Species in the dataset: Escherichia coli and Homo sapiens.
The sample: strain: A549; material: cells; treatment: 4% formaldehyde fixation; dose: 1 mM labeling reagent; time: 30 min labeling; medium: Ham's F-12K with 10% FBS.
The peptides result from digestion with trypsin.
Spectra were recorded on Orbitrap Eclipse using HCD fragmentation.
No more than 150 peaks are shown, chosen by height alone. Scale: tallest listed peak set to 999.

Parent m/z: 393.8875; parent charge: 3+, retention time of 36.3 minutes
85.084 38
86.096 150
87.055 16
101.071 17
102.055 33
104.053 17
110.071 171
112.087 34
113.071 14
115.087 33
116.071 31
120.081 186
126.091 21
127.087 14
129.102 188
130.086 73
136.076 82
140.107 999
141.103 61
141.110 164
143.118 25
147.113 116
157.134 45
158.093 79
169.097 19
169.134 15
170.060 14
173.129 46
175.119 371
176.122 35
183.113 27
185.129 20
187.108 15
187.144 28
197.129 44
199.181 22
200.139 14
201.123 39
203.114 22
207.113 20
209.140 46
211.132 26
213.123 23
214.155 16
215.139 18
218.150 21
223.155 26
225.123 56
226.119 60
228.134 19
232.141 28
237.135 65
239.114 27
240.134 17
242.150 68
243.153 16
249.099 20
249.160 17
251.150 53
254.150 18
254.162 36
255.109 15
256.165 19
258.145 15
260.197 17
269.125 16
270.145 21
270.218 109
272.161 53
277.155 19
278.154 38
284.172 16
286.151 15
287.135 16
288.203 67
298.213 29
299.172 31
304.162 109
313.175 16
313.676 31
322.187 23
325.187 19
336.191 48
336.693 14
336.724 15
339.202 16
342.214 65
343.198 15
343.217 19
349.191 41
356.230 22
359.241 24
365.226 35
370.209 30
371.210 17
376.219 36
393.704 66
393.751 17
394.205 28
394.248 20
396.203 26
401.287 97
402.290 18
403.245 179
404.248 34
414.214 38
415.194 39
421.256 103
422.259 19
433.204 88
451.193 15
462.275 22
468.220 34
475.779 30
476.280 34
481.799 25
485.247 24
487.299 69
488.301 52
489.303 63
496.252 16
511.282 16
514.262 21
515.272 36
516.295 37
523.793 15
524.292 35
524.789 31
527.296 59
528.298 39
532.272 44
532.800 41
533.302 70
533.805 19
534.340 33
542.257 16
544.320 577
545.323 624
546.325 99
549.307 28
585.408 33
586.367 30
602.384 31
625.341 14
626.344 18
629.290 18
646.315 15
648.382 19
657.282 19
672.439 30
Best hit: HVK(prop)LNVEER
Match probability: 0.90
PTMs: propionylation on K3
Molecular formula: C51H86N16O16
Bond coverage: 7 of 8
Protein match: Ephrin type-A receptor 2 (EPHA2, P29317)
Residues: 160-168
Protein's organism: Homo sapiens
Neutral mass: 1178.641 Da
Identified fragments: Imm-L/I = 86.10, Imm-N = 87.06, Imm-E = 102.06, Imm-H = 110.07, Imm-R-NH3 = 112.09, y1-NH3 = 158.09, y1 = 175.12, y1 13C = 176.12, a2 = 209.14, b3²⁺ = 211.13, b2 = 237.14, y2-H2O = 286.15, y2-NH3 = 287.14, y2 = 304.16, b6-H2O²⁺ = 365.23, b3-H2O = 403.25, b3-H2O 13C = 404.25, y3-H2O = 415.19, b3 = 421.26, b3 13C = 422.26, y3 = 433.20, y4-H2O = 514.26, y4 = 532.27, b4 = 534.34, y5-NH3 = 629.29, y5 = 646.32, b5 = 648.38